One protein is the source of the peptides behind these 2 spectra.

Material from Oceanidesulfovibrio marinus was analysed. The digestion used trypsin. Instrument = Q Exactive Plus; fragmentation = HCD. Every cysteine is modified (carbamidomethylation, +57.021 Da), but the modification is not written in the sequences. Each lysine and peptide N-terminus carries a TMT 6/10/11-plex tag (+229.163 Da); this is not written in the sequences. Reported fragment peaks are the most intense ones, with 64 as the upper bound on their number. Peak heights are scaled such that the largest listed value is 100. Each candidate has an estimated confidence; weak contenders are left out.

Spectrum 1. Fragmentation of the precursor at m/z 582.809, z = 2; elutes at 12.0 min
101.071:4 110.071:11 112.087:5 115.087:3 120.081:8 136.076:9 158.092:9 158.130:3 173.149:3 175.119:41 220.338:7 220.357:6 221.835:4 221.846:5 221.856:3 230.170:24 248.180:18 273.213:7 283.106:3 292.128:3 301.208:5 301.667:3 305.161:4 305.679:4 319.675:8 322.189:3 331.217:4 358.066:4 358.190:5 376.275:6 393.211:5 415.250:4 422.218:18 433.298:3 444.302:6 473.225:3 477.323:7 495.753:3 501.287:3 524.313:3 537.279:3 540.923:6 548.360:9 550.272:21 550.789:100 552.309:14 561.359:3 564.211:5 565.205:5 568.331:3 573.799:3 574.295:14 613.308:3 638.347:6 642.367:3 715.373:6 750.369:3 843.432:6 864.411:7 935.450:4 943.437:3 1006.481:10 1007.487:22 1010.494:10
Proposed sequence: ANHYQFR
Conf.: 99%
Other contenders: nothing close
Fragment assignments:
* 175.119 = y1 +R
* 322.189 = y2 +F
* 613.308 = y4 +YQ
* 750.369 = y5 +H
* 864.411 = y6 +N
* 301.208 = b1 +A
* 415.250 = b2 +N
* 552.309 = b3 +H
* 715.373 = b4 +Y
* 358.190 = b4^2+
* 843.432 = b5 +Q
* 422.218 = b5^2+
* 495.753 = b6^2+ +F
* 158.092 = y1-17
* 305.161 = y2-17
* 273.213 = a1
* 524.313 = a3
* 573.799 = parent-18^2+
* 574.295 = parent-17^2+
* 101.071 = Q immonium
* 110.071 = H immonium
* 112.087 = R-17 immonium
* 120.081 = F immonium
* 136.076 = Y immonium
* 230.170 = intact tag

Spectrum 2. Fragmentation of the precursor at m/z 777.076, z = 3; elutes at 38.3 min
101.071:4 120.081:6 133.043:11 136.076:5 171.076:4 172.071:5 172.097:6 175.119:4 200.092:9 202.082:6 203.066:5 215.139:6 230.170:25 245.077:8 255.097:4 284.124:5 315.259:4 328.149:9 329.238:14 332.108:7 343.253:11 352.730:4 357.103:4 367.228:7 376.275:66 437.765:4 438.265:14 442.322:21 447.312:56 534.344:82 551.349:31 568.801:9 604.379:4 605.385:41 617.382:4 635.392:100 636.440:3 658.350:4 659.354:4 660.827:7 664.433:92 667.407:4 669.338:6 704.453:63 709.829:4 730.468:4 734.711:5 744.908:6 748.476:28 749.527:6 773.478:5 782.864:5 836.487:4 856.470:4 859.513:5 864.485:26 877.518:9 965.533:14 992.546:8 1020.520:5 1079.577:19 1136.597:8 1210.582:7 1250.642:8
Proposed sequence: VLYVCTNGNSDELTSAK
Conf.: 99%
Other contenders: nothing close
Fragment assignments:
* 376.275 = y1 +K
* 447.312 = y2 +A
* 534.344 = y3 +S
* 635.392 = y4 +T
* 748.476 = y5 +L
* 877.518 = y6 +E
* 992.546 = y7 +D
* 329.238 = b1 +V
* 442.322 = b2 +L
* 605.385 = b3 +Y
* 704.453 = b4 +V
* 864.485 = b5 +C
* 965.533 = b6 +T
* 1079.577 = b7 +N
* 1136.597 = b8 +G
* 1250.642 = b9 +N
* 617.382 = y4-18
* 730.468 = y5-18
* 859.513 = y6-18
* 836.487 = a5
* 172.071 = NG internal
* 202.082 = NS internal
* 203.066 = SD internal
* 215.139 = LT internal
* 245.077 = DE internal
* 332.108 = SDE internal
* 133.043 = C(cam) immonium
* 136.076 = Y immonium
* 230.170 = intact tag

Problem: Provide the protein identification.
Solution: Leucine-binding protein domain-containing protein (DQK91_05260, A0A6P1ZKE0).

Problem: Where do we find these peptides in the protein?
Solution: VLYVCTNGNSDELTSAK (146-162), ANHYQFR (163-169).

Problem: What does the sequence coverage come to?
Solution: 24 of its 433 residues (6%).